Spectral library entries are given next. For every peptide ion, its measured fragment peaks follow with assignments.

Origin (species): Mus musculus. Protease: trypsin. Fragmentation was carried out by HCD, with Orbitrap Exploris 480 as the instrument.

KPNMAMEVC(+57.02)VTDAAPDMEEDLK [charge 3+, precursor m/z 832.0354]
peak(110.07, 194); peak(120.08, 159); peak(129.10, 287) "y1-18"; peak(133.04, 326) "imm(C(cam))"; peak(136.08, 108); peak(147.11, 127) "y1"; peak(175.12, 106); peak(197.13, 105); peak(201.12, 89); peak(213.09, 107)
peak(215.14, 295); peak(217.08, 108); peak(221.13, 90); peak(225.12, 98); peak(232.11, 128); peak(243.13, 227); peak(260.10, 110); peak(260.20, 150) "y2"; peak(288.12, 123) "internal-TDA"; peak(296.11, 120)
peak(324.10, 92); peak(343.14, 109) "internal-PNM"; peak(354.17, 138); peak(372.18, 215); peak(473.17, 94) "internal-PDME"; peak(488.72, 229) "y8^2+"; peak(504.27, 95) "y4"; peak(531.23, 89) "b9^2+"; peak(602.21, 92); peak(613.83, 98)
peak(633.31, 125) "y5"; peak(673.32, 99) "b6"; peak(717.23, 289) "internal-PDMEED"; peak(719.23, 117); peak(764.35, 206) "y6"; peak(766.38, 93); peak(802.35, 377) "b7"; peak(804.33, 248); peak(823.41, 90); peak(874.91, 254)
peak(875.41, 312); peak(879.38, 125) "y7"; peak(901.43, 450) "b8"; peak(903.42, 90); peak(948.45, 390); peak(948.94, 501); peak(970.44, 200); peak(976.43, 999) "y8"; peak(994.55, 91); peak(1004.99, 218)
peak(1005.49, 298); peak(1047.47, 262) "y9"; peak(1061.47, 328); peak(1062.03, 134); peak(1088.60, 100); peak(1089.60, 171); peak(1094.56, 142); peak(1118.50, 154) "y10"; peak(1126.05, 104); peak(1126.55, 165)
peak(1160.52, 105) "b10"; peak(1226.65, 136); peak(1233.53, 136) "y11"; peak(1334.58, 158) "y12"
Certainty: 0.99

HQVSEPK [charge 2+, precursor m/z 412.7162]
peak(110.06, 25); peak(110.07, 999) "imm(H)"; peak(120.08, 70); peak(129.07, 17); peak(129.10, 351) "y1-18"; peak(130.09, 92) "y1-17"; peak(138.07, 40); peak(147.11, 248) "y1"; peak(155.09, 190); peak(175.12, 50)
peak(199.07, 39) "internal-SE-18"; peak(200.14, 39) "internal-QV-28"; peak(209.13, 19); peak(210.13, 18); peak(217.08, 33) "internal-SE"; peak(219.15, 26); peak(221.10, 39); peak(226.13, 22); peak(226.15, 188) "y2-18"; peak(227.14, 20) "y2-17"
peak(227.80, 33); peak(228.13, 40) "internal-QV"; peak(244.14, 18); peak(244.17, 863) "y2"; peak(248.11, 31) "b2-18"; peak(249.10, 142) "b2-17"; peak(266.12, 379) "b2"; peak(290.17, 31); peak(297.16, 30) "internal-QVS-18"; peak(298.14, 23)
peak(315.17, 25) "internal-QVS"; peak(318.89, 34); peak(330.16, 34); peak(347.18, 107) "b3-18"; peak(355.20, 73) "y3-18"; peak(365.19, 140) "b3"; peak(373.21, 17) "y3"; peak(375.20, 35); peak(383.20, 44); peak(395.20, 47)
peak(403.71, 19) "parent-18^2+"; peak(408.19, 29); peak(426.20, 58); peak(434.21, 90) "b4-18"; peak(444.21, 33) "internal-QVSE"; peak(446.23, 64); peak(452.22, 103) "b4"; peak(460.24, 73) "y4"; peak(482.20, 20); peak(518.24, 23)
peak(528.22, 26); peak(546.23, 59); peak(553.27, 60) "a5"; peak(559.31, 144) "y5"; peak(563.26, 162) "b5-18"; peak(575.28, 47); peak(576.29, 24); peak(577.32, 18); peak(581.27, 296) "b5"; peak(669.36, 52) "y6-18"
peak(670.34, 85) "y6-17"; peak(677.34, 20); peak(686.31, 26); peak(687.37, 141) "y6"
Certainty: 0.99

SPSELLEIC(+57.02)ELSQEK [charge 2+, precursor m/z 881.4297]
peak(110.07, 214); peak(120.08, 97); peak(129.10, 80) "y1-18"; peak(130.06, 44); peak(136.08, 97); peak(147.11, 71) "y1"; peak(157.10, 129) "a2"; peak(159.09, 71); peak(175.12, 219); peak(185.09, 124) "b2"
peak(185.16, 107); peak(200.14, 47); peak(211.14, 55); peak(213.16, 50); peak(228.13, 113); peak(244.16, 81); peak(254.11, 70) "b3-18"; peak(272.13, 55) "b3"; peak(272.17, 999); peak(296.12, 45) "internal-PSE-18"
peak(314.13, 76) "internal-PSE"; peak(324.23, 63); peak(330.17, 44) "internal-SEL"; peak(341.22, 66); peak(383.15, 104) "b4-18"; peak(395.27, 40); peak(401.17, 173) "b4"; peak(403.16, 59) "internal-EIC(+57.02)"; peak(423.20, 39); peak(427.22, 61) "internal-PSEL"
peak(486.25, 85) "a5"; peak(491.24, 150) "y4"; peak(496.24, 66) "b5-18"; peak(514.25, 121) "b5"; peak(541.37, 354); peak(557.23, 53); peak(578.27, 60); peak(604.33, 80) "y5"; peak(627.34, 54) "b6"; peak(644.38, 69)
peak(733.37, 59) "y6"; peak(738.36, 52); peak(754.30, 47); peak(756.38, 60) "b7"; peak(837.89, 68); peak(838.39, 84); peak(846.43, 59); peak(893.40, 178) "y7"; peak(922.45, 76); peak(966.45, 55)
peak(1006.49, 190) "y8"; peak(1018.48, 153); peak(1117.53, 40); peak(1135.53, 249) "y9"; peak(1155.54, 71); peak(1248.61, 230) "y10"; peak(1361.70, 83) "y11"; peak(1468.68, 57) "b13-18"; peak(1577.76, 48) "y13"; peak(1583.71, 67)
peak(1696.82, 48); peak(1697.79, 61); peak(1767.84, 43); peak(1768.83, 58)
Certainty: 0.99

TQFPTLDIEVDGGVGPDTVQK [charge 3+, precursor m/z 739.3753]
peak(110.07, 46); peak(119.08, 38); peak(120.08, 71) "imm(F)"; peak(129.10, 75) "y1-18"; peak(130.09, 39) "y1-17"; peak(136.08, 680); peak(147.11, 73) "y1"; peak(155.08, 55); peak(173.13, 138); peak(175.12, 216)
peak(183.11, 43); peak(185.16, 45); peak(199.18, 61); peak(201.12, 426); peak(213.16, 41); peak(216.10, 58); peak(227.18, 39); peak(229.12, 219); peak(230.11, 141) "b2"; peak(235.11, 40)
peak(258.14, 44) "y2-17"; peak(275.17, 38) "y2"; peak(287.13, 37); peak(297.16, 39); peak(314.67, 223); peak(361.18, 68); peak(377.18, 45) "b3"; peak(380.16, 41); peak(392.18, 115); peak(427.22, 103)
peak(463.22, 42); peak(474.27, 36); peak(475.29, 51) "y4"; peak(531.29, 179); peak(532.30, 35); peak(571.32, 45); peak(574.29, 43); peak(611.32, 52); peak(628.34, 999); peak(645.34, 36)
peak(660.29, 45); peak(669.35, 41) "y6-18"; peak(678.31, 51); peak(687.37, 114) "y6"; peak(744.39, 270) "y7"; peak(757.42, 38); peak(758.43, 39); peak(759.36, 55); peak(760.36, 56); peak(777.37, 38)
peak(791.40, 353); peak(803.39, 83) "b7"; peak(873.44, 41); peak(922.44, 203); peak(957.50, 74) "y10"; peak(1023.49, 108); peak(1045.52, 36) "b9"; peak(1072.53, 77) "y11"; peak(1149.61, 35); peak(1238.58, 46)
peak(1250.65, 56); peak(1307.60, 41); peak(1325.62, 71); peak(1438.70, 41)
Certainty: 0.99